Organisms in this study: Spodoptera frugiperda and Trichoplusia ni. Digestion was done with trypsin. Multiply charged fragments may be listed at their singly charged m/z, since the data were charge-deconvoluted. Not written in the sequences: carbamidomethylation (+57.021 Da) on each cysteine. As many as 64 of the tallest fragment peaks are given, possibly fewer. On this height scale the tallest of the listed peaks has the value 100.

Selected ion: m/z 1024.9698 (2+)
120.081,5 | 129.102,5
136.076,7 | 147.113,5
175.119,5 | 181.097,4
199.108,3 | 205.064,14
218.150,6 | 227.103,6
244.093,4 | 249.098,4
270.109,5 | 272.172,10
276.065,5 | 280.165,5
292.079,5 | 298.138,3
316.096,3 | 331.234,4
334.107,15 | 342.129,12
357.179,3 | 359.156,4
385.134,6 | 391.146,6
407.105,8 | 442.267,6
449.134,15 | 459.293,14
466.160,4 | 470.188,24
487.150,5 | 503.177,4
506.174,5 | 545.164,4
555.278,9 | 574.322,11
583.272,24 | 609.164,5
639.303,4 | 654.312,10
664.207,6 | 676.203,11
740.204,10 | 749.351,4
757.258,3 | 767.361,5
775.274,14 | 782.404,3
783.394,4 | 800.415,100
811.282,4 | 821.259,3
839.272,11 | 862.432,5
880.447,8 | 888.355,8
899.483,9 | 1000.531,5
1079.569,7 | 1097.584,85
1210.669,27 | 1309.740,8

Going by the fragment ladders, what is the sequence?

Precursor (2+) at m/z 1024.9698: neutral mass 2047.925 Da.

y fragments, read from the C-terminus, starting with one water and one proton (19.018):
y1 147.113: +128.095 = K
y2 218.150: +71.037 = A
y3 331.234: +113.084 = L/I
y4 459.293: +128.059 = Q
y5 574.322: +115.029 = D
y7 800.415: +226.093 = a gap consistent with E + P
y8 899.483: +99.068 = V
y9 1000.531: +101.048 = T
y10 1097.584: +97.053 = P
y11 1210.669: +113.085 = L/I
y12 1309.740: +99.071 = V
Beyond the last y ion, up to the whole peptide (MH+): 739.19 = a gap of unknown composition

Reading the b ions from the N-terminus, with a proton (1.007) as the start:
b2 205.064: +204.057 = a gap consistent with G + M(+15.99)
b3 334.107: +129.043 = E
b4 449.134: +115.027 = D
b5 609.164: +160.030 = C(+57.02)
b6 740.204: +131.040 = M
b7 839.272: +99.068 = V

These steps get as far as [gap 204.057]EDCMVLPTV[gap 226.093]DQLAK, leaving the gaps open. Leu and Ile weigh the same, so both are written L.

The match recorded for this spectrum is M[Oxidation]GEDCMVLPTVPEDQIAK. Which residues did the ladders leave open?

- M[Oxidation]G: calculated 204.057, observed 204.057
- PE: calculated 226.095, observed 226.093
Calculated mass 2047.926 Da; observed 2047.925 Da.

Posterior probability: 99%
Ions assigned:
y1 147.113
y2 218.150
y3 331.234
y4 459.293
y5 574.322
y7 800.415
y8 899.483
y9 1000.531
y10 1097.584
y11 1210.669
y12 1309.740
b2 205.064
b3 334.107
b4 449.134
b5 609.164
b6 740.204
b7 839.272
y1-H2O 129.102
y4-NH3 442.267
y7-H2O 782.404
y7-NH3 783.394
y10-H2O 1079.569
b3-CH4SO 270.109
b3-H2O 316.096
b4-CH4SO 385.134
b5-CH4SO 545.164
b6-CH4SO 676.203
b7-CH4SO 775.274
b7-H2O 821.259
b8-CH4SO 888.355
a7 811.282
internal PT-H2O 181.097
internal PT 199.108
internal PE 227.103
internal DQ 244.093
internal DC 276.065
internal CM 292.079
internal PED 342.129
internal DQI 357.179
internal CMV 391.146
internal DCM 407.105
internal PEDQ 470.188
internal DCMV 506.174
internal PEDQI 583.272
internal PTVPED 639.303
internal PEDQIA 654.312